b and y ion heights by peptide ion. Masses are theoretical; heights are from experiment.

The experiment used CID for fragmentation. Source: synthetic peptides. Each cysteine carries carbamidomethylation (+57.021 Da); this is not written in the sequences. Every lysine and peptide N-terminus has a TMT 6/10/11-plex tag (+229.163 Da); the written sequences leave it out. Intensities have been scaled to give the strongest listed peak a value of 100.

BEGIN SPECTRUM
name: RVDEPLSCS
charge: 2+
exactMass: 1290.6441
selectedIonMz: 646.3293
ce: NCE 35
|peak_mz|Rel. Int. (%)|Annotation|
|:-:|:-:|:-:|
|266.081|8|y(2)|
|353.113|6|y(3)|
|365.208|6|b(4)²⁺|
|386.271|5|b(1)|
|413.735|4|b(5)²⁺|
|466.197|3|y(4)|
|470.277|14|b(6)²⁺|
|485.340|3|b(2)|
|513.793|9|b(7)²⁺|
|563.249|30|y(5)|
|593.808|31|b(8)²⁺|
|600.367|100|b(3)|
|692.292|17|y(6)|
|729.409|28|b(4)|
|807.319|1|y(7)|
|939.546|16|b(6)|
|1026.578|9|b(7)|
END SPECTRUM

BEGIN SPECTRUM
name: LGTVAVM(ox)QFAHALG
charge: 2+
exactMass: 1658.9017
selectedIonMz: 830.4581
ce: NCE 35
|peak_mz|Rel. Int. (%)|Annotation|
|:-:|:-:|:-:|
|343.254|2|b(1)|
|397.219|4|y(4)|
|468.257|1|y(5)|
|501.323|2|b(3)|
|600.392|5|b(4)|
|615.325|1|y(6)|
|671.429|4|b(5)|
|700.882|47|b(11)²⁺|
|736.400|84|b(12)²⁺|
|743.383|4|y(7)|
|770.497|11|b(6)|
|792.942|100|b(13)²⁺|
|890.419|3|y(8)|
|917.533|3|b(7)|
|1045.591|4|b(8)|
|1060.524|2|y(10)|
|1159.593|1|y(11)|
|1192.660|8|b(9)|
|1263.697|23|b(10)|
|1317.662|2|y(13)|
END SPECTRUM

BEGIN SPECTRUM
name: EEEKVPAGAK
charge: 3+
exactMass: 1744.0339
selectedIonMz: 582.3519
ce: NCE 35
|peak_mz|Rel. Int. (%)|Annotation|
|:-:|:-:|:-:|
|336.716|5|y(5)²⁺|
|359.213|7|b(1)|
|376.276|13|y(1)|
|447.313|5|y(2)|
|487.782|53|b(4)²⁺|
|488.255|33|b(2)|
|504.334|24|y(3)|
|537.316|88|b(5)²⁺|
|564.879|12|y(7)²⁺|
|575.371|9|y(4)|
|585.842|3|b(6)²⁺|
|617.298|11|b(3)|
|621.361|20|b(7)²⁺|
|629.400|15|y(8)²⁺|
|649.871|7|b(8)²⁺|
|672.424|100|y(5)|
|685.390|10|b(9)²⁺|
|693.922|22|y(9)²⁺|
|771.493|8|y(6)|
|974.556|3|b(4)|
|1073.624|7|b(5)|
END SPECTRUM

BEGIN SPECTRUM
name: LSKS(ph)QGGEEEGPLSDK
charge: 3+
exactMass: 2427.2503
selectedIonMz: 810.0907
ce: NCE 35
|peak_mz|Rel. Int. (%)|Annotation|
|:-:|:-:|:-:|
|343.254|9|b(1)|
|376.276|51|y(1)|
|394.739|14|y(5)²⁺|
|423.250|2|y(6)²⁺|
|430.286|5|b(2)|
|477.775|1|b(4)²⁺|
|491.303|12|y(2)|
|570.315|5|b(6)²⁺|
|578.335|25|y(3)|
|598.826|6|b(7)²⁺|
|645.325|3|y(10)²⁺|
|663.347|25|b(8)²⁺|
|673.836|5|y(11)²⁺|
|691.419|8|y(4)|
|727.868|31|b(9)²⁺|
|737.865|5|y(12)²⁺|
|787.544|26|b(3)|
|788.472|100|y(5)|
|792.390|56|b(10)²⁺|
|820.900|11|b(11)²⁺|
|821.364|7|y(13)²⁺|
|845.493|64|y(6)|
|869.427|5|b(12)²⁺|
|925.969|18|b(13)²⁺|
|969.485|11|b(14)²⁺|
|974.536|20|y(7)|
|999.993|2|y(14)²⁺|
|1026.998|37|b(15)²⁺|
|1043.509|11|y(15)²⁺|
|1103.578|24|y(8)|
|1139.623|1|b(6)|
|1232.621|4|y(9)|
|1289.642|8|y(10)|
|1346.664|8|y(11)|
|1474.722|4|y(12)|
END SPECTRUM

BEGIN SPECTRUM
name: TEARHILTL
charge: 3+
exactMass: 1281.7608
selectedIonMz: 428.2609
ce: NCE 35
|peak_mz|Rel. Int. (%)|Annotation|
|:-:|:-:|:-:|
|132.102|3|y(1)|
|233.150|23|y(2)|
|344.203|1|b(4)²⁺|
|346.234|3|y(3)|
|412.732|22|b(5)²⁺|
|459.318|1|y(4)|
|460.260|13|b(2)|
|469.274|29|b(6)²⁺|
|525.817|100|b(7)²⁺|
|576.340|64|b(8)²⁺|
END SPECTRUM

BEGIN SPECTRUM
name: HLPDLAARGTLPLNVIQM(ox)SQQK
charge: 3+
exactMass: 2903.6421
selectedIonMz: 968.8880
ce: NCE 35
|peak_mz|Rel. Int. (%)|Annotation|
|:-:|:-:|:-:|
|367.229|2|b(1)|
|376.276|2|y(1)|
|480.313|3|b(2)|
|687.906|1|b(11)²⁺|
|692.393|3|b(4)|
|719.425|2|y(4)|
|849.996|3|b(14)²⁺|
|866.460|1|y(5)|
|899.530|2|b(15)²⁺|
|947.551|100|b(7)|
|956.073|2|b(16)²⁺|
|994.519|1|y(6)|
|1020.102|2|b(17)²⁺|
|1107.603|6|y(7)|
|1213.175|10|y(20)²⁺|
|1265.194|1|b(21)²⁺|
|1269.717|3|y(21)²⁺|
|1374.806|5|b(11)|
END SPECTRUM

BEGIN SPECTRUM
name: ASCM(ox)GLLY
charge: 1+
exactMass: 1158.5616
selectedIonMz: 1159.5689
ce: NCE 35
|peak_mz|Rel. Int. (%)|Annotation|
|:-:|:-:|:-:|
|388.239|4|b(2)|
|548.270|11|b(3)|
|695.305|5|b(4)|
|752.327|8|b(5)|
|859.369|2|y(7)|
|865.411|49|b(6)|
|978.495|100|b(7)|
END SPECTRUM